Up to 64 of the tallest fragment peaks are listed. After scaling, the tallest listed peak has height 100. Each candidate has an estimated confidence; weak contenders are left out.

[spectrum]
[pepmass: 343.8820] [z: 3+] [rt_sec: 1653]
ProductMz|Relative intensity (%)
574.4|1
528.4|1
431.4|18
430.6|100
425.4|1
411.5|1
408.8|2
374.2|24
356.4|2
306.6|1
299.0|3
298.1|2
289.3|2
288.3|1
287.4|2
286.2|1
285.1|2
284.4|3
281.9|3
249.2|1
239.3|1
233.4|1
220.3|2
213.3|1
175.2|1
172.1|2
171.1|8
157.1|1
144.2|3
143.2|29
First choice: GIIALHHLR (almost certain)
Elemental formula: C47H80N16O10; Precursor error: -0.2 ppm; Matched intensity: 76%; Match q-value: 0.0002; Protein match: ATP synthase subunit s, mitochondrial (DMAC2L, A0A4X1SG93); Species: Sus scrofa; Residues whose order the peaks leave open: G1-I2, A4-L5, H6-R9
Assigned peaks: 143.2 a2; 171.1 b2; 281.9 y4^2+; 284.4 b3; 287.4 y7^3+; 374.2 y6^2+; 430.6 y7^2+

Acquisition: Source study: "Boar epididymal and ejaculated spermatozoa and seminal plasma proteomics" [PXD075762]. The sample is from Sus scrofa domesticus. Peptides were produced with trypsin as the protease. Setup: LTQ Orbitrap Velos, CID. Fragment tolerance: 0.5 m/z.